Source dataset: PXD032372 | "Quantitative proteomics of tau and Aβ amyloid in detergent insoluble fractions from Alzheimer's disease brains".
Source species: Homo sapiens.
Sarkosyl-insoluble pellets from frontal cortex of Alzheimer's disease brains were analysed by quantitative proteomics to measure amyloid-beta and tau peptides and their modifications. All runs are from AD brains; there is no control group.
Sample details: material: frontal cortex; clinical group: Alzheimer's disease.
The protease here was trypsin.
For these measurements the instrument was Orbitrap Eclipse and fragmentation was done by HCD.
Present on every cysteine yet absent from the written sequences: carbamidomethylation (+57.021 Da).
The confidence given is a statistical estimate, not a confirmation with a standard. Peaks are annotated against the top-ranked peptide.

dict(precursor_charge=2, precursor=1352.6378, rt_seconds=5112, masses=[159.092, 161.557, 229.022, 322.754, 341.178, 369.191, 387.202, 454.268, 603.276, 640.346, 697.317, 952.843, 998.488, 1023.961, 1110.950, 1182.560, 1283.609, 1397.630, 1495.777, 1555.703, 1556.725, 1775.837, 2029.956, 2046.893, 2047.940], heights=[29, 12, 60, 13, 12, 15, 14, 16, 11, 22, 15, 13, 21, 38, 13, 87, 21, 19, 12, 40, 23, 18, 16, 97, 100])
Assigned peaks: 697.317: y7; 998.488: y10; 1182.560: y12; 1283.609: y13; 1397.630: y14; 1555.703: y16; 1775.837: y18; 2046.893: y21; 1023.961: y21(2+); 387.202: b3; 369.191: b3-H2O; 640.346: b6-H2O; 159.092: Imm-W
Match: WSLASLPSSGYGTNTPSSTLSSSSSSR (90%)
Modifications: none | Calculated monoisotopic mass: 2703.2624 Da | Share of listed intensity explained: 59% | Bond coverage: 9 of 26 | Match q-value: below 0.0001 | Protein: Microtubule-associated serine/threonine-protein kinase 3 (MAST3, O60307) | Location: 84-110